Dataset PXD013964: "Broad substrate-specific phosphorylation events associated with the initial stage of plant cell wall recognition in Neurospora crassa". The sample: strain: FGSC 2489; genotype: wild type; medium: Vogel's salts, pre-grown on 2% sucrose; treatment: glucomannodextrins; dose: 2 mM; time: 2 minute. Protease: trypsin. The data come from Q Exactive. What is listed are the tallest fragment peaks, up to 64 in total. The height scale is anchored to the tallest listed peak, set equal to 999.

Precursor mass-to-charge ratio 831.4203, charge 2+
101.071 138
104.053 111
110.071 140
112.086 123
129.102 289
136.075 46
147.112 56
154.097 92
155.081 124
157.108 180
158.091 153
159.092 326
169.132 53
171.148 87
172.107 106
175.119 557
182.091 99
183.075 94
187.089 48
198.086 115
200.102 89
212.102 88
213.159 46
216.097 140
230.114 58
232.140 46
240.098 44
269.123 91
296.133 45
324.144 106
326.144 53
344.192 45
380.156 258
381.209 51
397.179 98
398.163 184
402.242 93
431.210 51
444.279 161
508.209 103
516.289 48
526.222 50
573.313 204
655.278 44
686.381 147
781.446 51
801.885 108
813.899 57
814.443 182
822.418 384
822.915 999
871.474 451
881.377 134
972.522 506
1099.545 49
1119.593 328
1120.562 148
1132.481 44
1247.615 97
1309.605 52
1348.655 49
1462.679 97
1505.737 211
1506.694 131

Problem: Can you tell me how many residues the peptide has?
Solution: Its length is 18 residues.

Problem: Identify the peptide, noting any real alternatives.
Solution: QAGGTQFTGGALGNAVRG
Posterior probability: 99%
Other possibilities: none

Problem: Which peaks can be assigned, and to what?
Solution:
232.140 → y2
402.242 → y4
516.289 → y5
573.313 → y6
686.381 → y7
814.443 → y9
871.474 → y10
972.522 → y11
1119.593 → y12
200.102 → b2
182.091 → b2-H2O
183.075 → b2-NH3
240.098 → b3-NH3
296.133 → b4-H2O
397.179 → b5-H2O
398.163 → b5-NH3
526.222 → b6-NH3
101.071 → a1
172.107 → a2
822.418 → precursor-H2O²⁺
822.915 → precursor-NH3²⁺
198.086 → int(GGT-H2O)
212.102 → int(TQ-H2O)
216.097 → int(GGT)
230.114 → int(TQ)
112.086 → immonium R-NH3

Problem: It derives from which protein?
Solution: Eukaryotic translation initiation factor 3 subunit C (nip-1, Q7SBD4), residues 855 to 872.

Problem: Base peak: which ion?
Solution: The ion at m/z 822.915 is precursor-NH3²⁺, corresponding to the whole peptide after loss of ammonia.

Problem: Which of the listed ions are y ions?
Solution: y2, y4, y5, y6, y7, y9, y10, y11 and y12.

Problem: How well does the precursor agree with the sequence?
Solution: The theoretical value, m/z 831.4213, yields a relative error of -1.3 ppm.